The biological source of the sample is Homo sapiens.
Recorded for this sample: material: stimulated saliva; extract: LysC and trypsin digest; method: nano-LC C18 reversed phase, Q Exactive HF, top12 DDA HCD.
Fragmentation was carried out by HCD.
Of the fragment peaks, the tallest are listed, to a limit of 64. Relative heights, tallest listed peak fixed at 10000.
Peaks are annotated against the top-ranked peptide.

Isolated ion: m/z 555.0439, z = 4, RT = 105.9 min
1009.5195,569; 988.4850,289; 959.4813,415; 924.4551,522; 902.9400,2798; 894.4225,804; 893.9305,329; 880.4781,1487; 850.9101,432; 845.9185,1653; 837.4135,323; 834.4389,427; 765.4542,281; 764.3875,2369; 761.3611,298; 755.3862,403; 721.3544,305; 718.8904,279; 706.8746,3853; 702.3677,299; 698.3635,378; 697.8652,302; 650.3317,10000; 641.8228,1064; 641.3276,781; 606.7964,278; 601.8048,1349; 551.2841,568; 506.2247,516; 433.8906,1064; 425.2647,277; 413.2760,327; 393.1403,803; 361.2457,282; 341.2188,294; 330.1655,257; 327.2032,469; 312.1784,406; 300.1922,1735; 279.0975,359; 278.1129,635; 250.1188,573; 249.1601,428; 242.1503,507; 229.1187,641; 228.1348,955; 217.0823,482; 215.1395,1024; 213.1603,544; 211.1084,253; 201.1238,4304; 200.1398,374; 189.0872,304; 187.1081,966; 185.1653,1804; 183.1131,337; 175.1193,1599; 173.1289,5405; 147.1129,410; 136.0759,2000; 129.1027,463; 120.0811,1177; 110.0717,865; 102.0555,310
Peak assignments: 650.3317: y10²⁺, 173.1289: a2, 201.1238: b2, 706.8746: y11²⁺, 902.9400: y14²⁺, 764.3875: y12²⁺, 136.0759: Y immonium, 185.1653: internal-LV-CO, 300.1922: b3, 845.9185: y13²⁺, 175.1193: y1, 601.8048: y9²⁺, 641.8228: y10-NH3²⁺, 433.8906: y10³⁺, 228.1348: internal-IN, 110.0717: H immonium, 894.4225: y14-NH3²⁺, 393.1403: internal-NYD, 641.3276: y10-H2O²⁺, 229.1187: internal-DL, 278.1129: internal-NY, 250.1188: internal-NY-CO, 551.2841: y8²⁺, 213.1603: internal-LV, 506.2247: internal-INYD, 327.2032: internal-VIN, 959.4813: y15²⁺, 312.1784: y2, 755.3862: y12-H2O²⁺, 698.3635: y11-NH3²⁺, 200.1398: internal-IN-CO, 279.0975: internal-YD, 183.1131: b2-H2O, 893.9305: y14-H2O²⁺, 413.2760: b4, 837.4135: y13-NH3²⁺, 102.0555: E immonium, 697.8652: y11-H2O²⁺, 702.3677: y5, 425.2647: y3
Matches:
* SLVINYDLPTNRENYIHR 0.99
Molecular formula: C98H153N29O30 | Error: +5.7 ppm | Explained intensity: 82% | Bond coverage: 13 of 17 | Observed mass: 2216.146 Da | Order taken from the database: S1-L2, N11-E13, N14-Y15